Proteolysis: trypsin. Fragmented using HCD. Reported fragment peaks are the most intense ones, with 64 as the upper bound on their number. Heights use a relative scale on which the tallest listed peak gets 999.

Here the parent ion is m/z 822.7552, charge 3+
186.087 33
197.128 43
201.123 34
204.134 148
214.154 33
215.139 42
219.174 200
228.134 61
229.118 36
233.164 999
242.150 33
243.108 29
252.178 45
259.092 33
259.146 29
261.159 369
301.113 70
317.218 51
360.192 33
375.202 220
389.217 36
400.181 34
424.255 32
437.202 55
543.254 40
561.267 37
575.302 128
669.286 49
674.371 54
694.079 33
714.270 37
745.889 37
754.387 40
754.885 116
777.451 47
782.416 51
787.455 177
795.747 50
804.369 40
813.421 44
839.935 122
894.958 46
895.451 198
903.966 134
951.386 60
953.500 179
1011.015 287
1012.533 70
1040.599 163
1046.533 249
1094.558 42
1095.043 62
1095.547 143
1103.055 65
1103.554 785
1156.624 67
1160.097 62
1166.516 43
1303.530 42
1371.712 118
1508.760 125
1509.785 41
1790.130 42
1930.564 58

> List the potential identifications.
1. FLNADVQGIHSEN[Deamidated]GPVLVEELGK 0.99

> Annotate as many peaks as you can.
204.134: y2; 317.218: y3; 575.302: y5; 674.371: y6; 787.455: y7; 1040.599: y10; 1371.712: y13; 1508.760: y14; 754.885: y14^2; 839.935: y16^2; 903.966: y17^2; 953.500: y18^2; 1046.533: y20^2; 1103.554: y21^2; 1160.097: y22^2; 261.159: b2; 375.202: b3; 561.267: b5; 1095.547: b10; 894.958: y17-18^2; 895.451: y17-17^2; 1094.558: y21-18^2; 1095.043: y21-17^2; 543.254: b5-18; 233.164: a2; 186.087: internal NA; 197.128: internal PV; 201.123: internal VE-28; 228.134: internal LN; 229.118: internal VE; 259.092: internal EE; 301.113: internal NAD; 400.181: internal NADV

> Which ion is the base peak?
The m/z 233.164 peak is a2, meaning the first 2 residues (FL), charge 1+, minus CO.

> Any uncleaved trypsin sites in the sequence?
Count: 0.